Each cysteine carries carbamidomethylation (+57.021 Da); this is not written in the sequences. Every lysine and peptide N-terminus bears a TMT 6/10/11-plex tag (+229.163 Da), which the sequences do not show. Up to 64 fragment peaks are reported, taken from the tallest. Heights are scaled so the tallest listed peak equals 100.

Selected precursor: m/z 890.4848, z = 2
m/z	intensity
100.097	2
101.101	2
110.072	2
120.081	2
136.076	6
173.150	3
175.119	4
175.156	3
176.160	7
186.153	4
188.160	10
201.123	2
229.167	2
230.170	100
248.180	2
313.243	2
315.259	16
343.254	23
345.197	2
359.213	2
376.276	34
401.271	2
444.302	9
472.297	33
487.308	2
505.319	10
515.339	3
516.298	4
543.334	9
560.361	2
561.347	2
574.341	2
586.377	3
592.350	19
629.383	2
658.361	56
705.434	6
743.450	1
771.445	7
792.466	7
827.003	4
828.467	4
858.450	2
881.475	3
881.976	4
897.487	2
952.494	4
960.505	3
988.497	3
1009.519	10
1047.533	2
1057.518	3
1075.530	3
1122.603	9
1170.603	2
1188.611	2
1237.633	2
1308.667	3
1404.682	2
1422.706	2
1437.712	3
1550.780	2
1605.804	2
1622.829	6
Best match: LEADLGCSLSEK 99%
PTMs: only the fixed ones | Molecular formula: C70[13C]8H132N16[15N]2O26S | Calculated mass: 1778.9490 Da | Precursor mass error: +3.4 ppm | Explained intensity: 82% | Bonds covered: 11 of 11 | Taxon: Mus musculus | Measured neutral mass: 1778.955 Da | Order not fixed by the main ion series: none
Assignments: 201.123 -> internal SL, 230.170 -> intact tag, 315.259 -> a1, 343.254 -> b1, 376.276 -> y1, 444.302 -> a2, 472.297 -> b2, 487.308 -> y2-H2O, 505.319 -> y2, 515.339 -> a3, 543.334 -> b3, 574.341 -> y3-H2O, 592.350 -> y3, 658.361 -> b4, 705.434 -> y4, 743.450 -> a5, 771.445 -> b5, 792.466 -> y5, 828.467 -> b6, 881.475 -> parent-H2O 2+, 881.976 -> parent-NH3 2+, 952.494 -> y6, 960.505 -> a7, 988.497 -> b7, 1009.519 -> y7, 1047.533 -> a8, 1057.518 -> b8-H2O, 1075.530 -> b8, 1122.603 -> y8, 1170.603 -> b9-H2O, 1188.611 -> b9, 1237.633 -> y9, 1308.667 -> y10, 1404.682 -> b11, 1437.712 -> y11

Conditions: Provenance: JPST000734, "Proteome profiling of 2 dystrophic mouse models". organism=Mus musculus. The sample: strain: C57BL/6 background; material: tibialis anterior muscle; health: mixed: healthy and Duchenne muscular dystrophy models; time: 80 weeks of age; multiplexed genotypes: wild type, mdx, mdx52 (3 mice each); fraction: IEF fraction 25. Protease used: trypsin. The instrument in this experiment was Q Exactive; ions were fragmented by HCD.